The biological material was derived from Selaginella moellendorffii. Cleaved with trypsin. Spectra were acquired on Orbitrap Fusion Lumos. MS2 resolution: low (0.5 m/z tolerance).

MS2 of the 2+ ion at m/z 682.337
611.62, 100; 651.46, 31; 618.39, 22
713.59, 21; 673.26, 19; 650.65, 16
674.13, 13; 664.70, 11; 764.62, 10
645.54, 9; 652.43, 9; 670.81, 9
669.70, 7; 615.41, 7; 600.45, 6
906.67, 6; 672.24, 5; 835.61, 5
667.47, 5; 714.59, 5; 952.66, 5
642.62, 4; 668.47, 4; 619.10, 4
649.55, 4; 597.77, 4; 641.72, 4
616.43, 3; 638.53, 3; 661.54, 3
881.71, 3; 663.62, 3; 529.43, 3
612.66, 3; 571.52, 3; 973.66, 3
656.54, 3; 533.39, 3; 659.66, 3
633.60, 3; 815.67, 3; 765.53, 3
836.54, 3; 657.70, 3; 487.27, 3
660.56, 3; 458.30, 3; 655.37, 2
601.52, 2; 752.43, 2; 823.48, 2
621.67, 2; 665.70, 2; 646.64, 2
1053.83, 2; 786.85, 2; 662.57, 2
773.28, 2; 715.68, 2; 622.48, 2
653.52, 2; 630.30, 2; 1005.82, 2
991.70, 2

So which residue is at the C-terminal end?
Arginine (R).

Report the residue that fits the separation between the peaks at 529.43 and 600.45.
With a residue mass of 71.04, alanine (A) matches the gap of 71.02.

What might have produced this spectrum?
AAPAM(+15.99)AALPSYER, probability 0.98

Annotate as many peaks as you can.
b5+ at 458.30, b6+ at 529.43, b7+ at 600.45, b7+ M+1 at 601.52, y11++ at 611.62, y5+ at 651.46, y5+ M+1 at 652.43, prec-H2O++ at 673.26, b8+ at 713.59, b8+ M+1 at 714.59, y6+ at 764.62, y6+ M+1 at 765.53, y7+ at 835.61, y7+ M+1 at 836.54, y8+ at 906.67

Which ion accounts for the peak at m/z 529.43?
m/z 529.43 is due to b6+, that is, the first 6 residues (AAPAMA), charge 1+.

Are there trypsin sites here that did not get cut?
None.

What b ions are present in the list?
b5, b6, b7 and b8.